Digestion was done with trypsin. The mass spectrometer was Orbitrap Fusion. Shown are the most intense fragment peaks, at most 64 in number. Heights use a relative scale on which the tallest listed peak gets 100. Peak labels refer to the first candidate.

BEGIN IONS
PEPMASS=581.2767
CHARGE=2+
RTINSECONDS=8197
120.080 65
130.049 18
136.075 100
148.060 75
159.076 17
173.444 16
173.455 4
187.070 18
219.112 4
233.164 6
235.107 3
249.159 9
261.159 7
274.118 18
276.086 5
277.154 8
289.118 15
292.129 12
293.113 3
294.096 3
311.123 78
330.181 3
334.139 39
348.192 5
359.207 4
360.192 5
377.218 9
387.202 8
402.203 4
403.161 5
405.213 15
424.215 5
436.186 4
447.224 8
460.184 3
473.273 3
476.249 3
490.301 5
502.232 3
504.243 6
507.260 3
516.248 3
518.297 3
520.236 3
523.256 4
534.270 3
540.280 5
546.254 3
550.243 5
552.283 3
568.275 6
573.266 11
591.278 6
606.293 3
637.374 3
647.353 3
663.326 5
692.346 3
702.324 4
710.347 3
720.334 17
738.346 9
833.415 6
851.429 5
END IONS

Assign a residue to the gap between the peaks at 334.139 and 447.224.
For a gap of 113.085, the match is leucine or isoleucine (L/I), with residue mass 113.084.

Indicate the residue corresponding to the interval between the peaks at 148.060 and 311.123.
The observed gap, 163.063, agrees with the residue mass of tyrosine (Y), 163.063.

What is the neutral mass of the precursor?
Applying (m/z − 1.00728) × 2 yields 1160.539 Da.

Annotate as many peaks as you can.
120.080 [immonium F]; 130.049 [y1-H2O]; 136.075 [immonium Y]; 148.060 [y1]; 159.076 [a2]; 187.070 [b2]; 219.112 [internal AF]; 233.164 [internal FL-CO]; 235.107 [internal SF]; 249.159 [internal LY-CO]; 261.159 [internal FL]; 274.118 [internal GSF-H2O]; 277.154 [internal LY]; 292.129 [internal GSF]; 293.113 [y2-H2O]; 311.123 [y2]; 330.181 [internal SFL-H2O]; 334.139 [b3]; 348.192 [internal SFL]; 405.213 [internal FLGS]; 447.224 [b4]; 476.249 [a5]; 504.243 [b5]; 573.266 [b6-H2O]; 591.278 [b6]; 710.347 [a7]; 720.334 [b7-H2O]; 738.346 [b7]; 833.415 [b8-H2O]; 851.429 [b8]

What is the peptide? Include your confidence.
{"DAFLGSFLYE": 0.99}

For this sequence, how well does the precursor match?
Expected m/z 581.2768; deviation -0.1 ppm.

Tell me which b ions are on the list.
b2, b3, b4, b5, b6, b7 and b8.